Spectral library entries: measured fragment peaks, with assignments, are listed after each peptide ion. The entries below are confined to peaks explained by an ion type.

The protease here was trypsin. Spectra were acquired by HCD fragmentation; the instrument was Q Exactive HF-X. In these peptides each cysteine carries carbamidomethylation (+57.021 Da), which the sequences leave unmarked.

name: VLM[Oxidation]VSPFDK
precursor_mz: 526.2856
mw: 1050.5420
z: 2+
ions:
  - [120.0827, 9, "immonium F"]
  - [129.1041, 79, "y_1-H2O"]
  - [130.0882, 25, "y_1-NH3"]
  - [147.1148, 35, "y_1"]
  - [185.1673, 100, "a_2"]
  - [213.1627, 35, "b_2"]
  - [219.1193, 10, "int. M[Oxidation]V-CO"]
  - [247.1141, 9, "int. M[Oxidation]V"]
  - [261.1302, 15, "int. LM[Oxidation]"]
  - [262.1429, 15, "y_2"]
  - [360.1590, 10, "int. PFD"]
  - [360.2007, 19, "b_3"]
  - [388.2078, 19, "y_7-CH4SO++"]
  - [420.2080, 11, "y_7++"]
  - [444.7519, 12, "y_8-CH4SO++"]
  - [476.7512, 18, "y_8++"]
  - [506.2678, 53, "y_4"]
  - [593.3007, 48, "y_5"]
  - [692.3699, 52, "y_6"]
  - [775.4079, 39, "y_7-CH4SO"]
  - [839.4071, 59, "y_7"]
Chance of being right: 99%